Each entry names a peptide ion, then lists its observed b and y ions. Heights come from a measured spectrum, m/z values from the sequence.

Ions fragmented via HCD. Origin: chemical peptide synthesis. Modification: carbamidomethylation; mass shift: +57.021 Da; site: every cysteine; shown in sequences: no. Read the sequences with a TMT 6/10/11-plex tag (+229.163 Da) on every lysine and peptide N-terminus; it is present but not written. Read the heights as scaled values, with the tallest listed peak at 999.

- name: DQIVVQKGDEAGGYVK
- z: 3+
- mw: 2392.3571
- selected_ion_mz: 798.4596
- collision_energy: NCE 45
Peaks
{345.197, 759} = b1
{376.276, 579} = y1
{473.256, 999} = b2
{475.344, 180} = y2
{586.340, 759} = b3
{635.400, 20} = b7^2+
{638.407, 60} = y3
{685.408, 609} = b4
{695.429, 70} = y4
{721.424, 120} = b9^2+
{752.450, 160} = y5
{784.477, 270} = b5
{785.946, 30} = b10^2+
{821.464, 20} = b11^2+
{823.488, 100} = y6
{878.486, 30} = b13^2+
{912.535, 110} = b6
{952.530, 100} = y7
{1067.557, 50} = y8
{1124.578, 130} = y9

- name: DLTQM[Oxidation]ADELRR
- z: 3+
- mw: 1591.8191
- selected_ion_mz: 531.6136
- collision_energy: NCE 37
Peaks
{166.114, 30} = y2^2+
{175.119, 669} = y1
{222.656, 480} = y3^2+
{287.177, 999} = y4^2+
{331.220, 30} = y2
{344.690, 90} = y5^2+
{345.197, 380} = b1
{380.209, 150} = y6^2+
{444.304, 70} = y3
{453.727, 20} = y7^2+
{458.281, 500} = b2
{517.756, 10} = y8^2+
{559.329, 609} = b3
{568.280, 20} = y9^2+
{573.347, 140} = y4
{624.822, 40} = y10^2+
{687.387, 919} = b4
{688.374, 310} = y5
{709.861, 60} = b10^2+
{759.411, 80} = y6
{834.423, 20} = b5
{905.460, 10} = b6
{1020.487, 50} = b7

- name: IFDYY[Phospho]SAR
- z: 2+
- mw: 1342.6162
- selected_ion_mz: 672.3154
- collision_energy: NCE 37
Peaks
{175.119, 749} = y1
{246.156, 110} = y2
{333.188, 100} = y3
{343.254, 549} = b1
{490.323, 200} = b2
{576.218, 70} = y4
{605.350, 999} = b3
{739.281, 859} = y5
{768.413, 440} = b4
{854.308, 190} = y6
{1001.376, 420} = y7
{1011.443, 160} = b5
{1098.475, 80} = b6
{1169.512, 180} = b7

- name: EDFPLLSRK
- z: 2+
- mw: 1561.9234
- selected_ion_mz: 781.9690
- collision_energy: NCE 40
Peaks
{359.213, 220} = b1
{376.276, 330} = y1
{471.819, 80} = y6^2+
{474.240, 999} = b2
{532.377, 30} = y2
{545.353, 320} = y7^2+
{594.335, 50} = b8^2+
{602.866, 40} = y8^2+
{619.409, 50} = y3
{621.308, 260} = b3
{718.361, 100} = b4
{831.445, 170} = b5
{845.577, 30} = y5
{942.630, 260} = y6
{944.529, 90} = b6
{1031.561, 50} = b7
{1089.698, 519} = y7
{1204.725, 100} = y8

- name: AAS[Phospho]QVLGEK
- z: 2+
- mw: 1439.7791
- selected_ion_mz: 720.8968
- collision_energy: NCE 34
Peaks
{301.207, 999} = b1
{372.244, 689} = b2
{376.276, 899} = y1
{505.318, 200} = y2
{562.340, 999} = y3
{675.424, 909} = y4
{766.370, 110} = b5
{774.492, 290} = y5
{879.454, 40} = b6
{902.551, 220} = y6

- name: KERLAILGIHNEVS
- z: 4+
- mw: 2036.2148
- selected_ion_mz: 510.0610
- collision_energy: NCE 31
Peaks
{106.050, 133} = y1
{205.118, 133} = y2
{352.903, 22} = b5^3+
{390.597, 22} = b6^3+
{428.292, 89} = b7^3+
{447.299, 222} = b8^3+
{484.994, 799} = b9^3+
{530.680, 710} = b10^3+
{568.694, 533} = b11^3+
{585.263, 22} = y5
{611.709, 999} = b12^3+
{644.731, 89} = b13^3+
{670.445, 488} = b8^2+
{726.987, 710} = b9^2+
{795.516, 44} = b10^2+

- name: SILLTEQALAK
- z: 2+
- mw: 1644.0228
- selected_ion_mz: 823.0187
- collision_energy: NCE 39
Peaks
{317.202, 969} = b1
{376.276, 799} = y1
{430.286, 999} = b2
{447.313, 669} = y2
{543.370, 979} = b3
{560.397, 330} = y3
{631.434, 290} = y4
{656.454, 480} = b4
{757.502, 200} = b5
{759.493, 180} = y5
{886.545, 170} = b6
{888.535, 150} = y6
{989.583, 270} = y7
{1014.603, 180} = b7
{1085.640, 210} = b8
{1102.667, 180} = y8
{1198.724, 100} = b9
{1215.751, 130} = y9
{1269.762, 50} = b10
{1328.835, 40} = y10

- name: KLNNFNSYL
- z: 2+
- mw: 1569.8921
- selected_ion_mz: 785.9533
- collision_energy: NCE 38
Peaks
{132.102, 10} = y1
{295.165, 90} = y2
{464.803, 440} = b4^2+
{538.337, 390} = b5^2+
{587.428, 120} = b1
{595.358, 999} = b6^2+
{638.874, 549} = b7^2+
{700.512, 40} = b2
{720.406, 70} = b8^2+
{814.555, 50} = b3
{928.598, 90} = b4
{1075.666, 30} = b5
{1189.709, 50} = b6
{1276.741, 20} = b7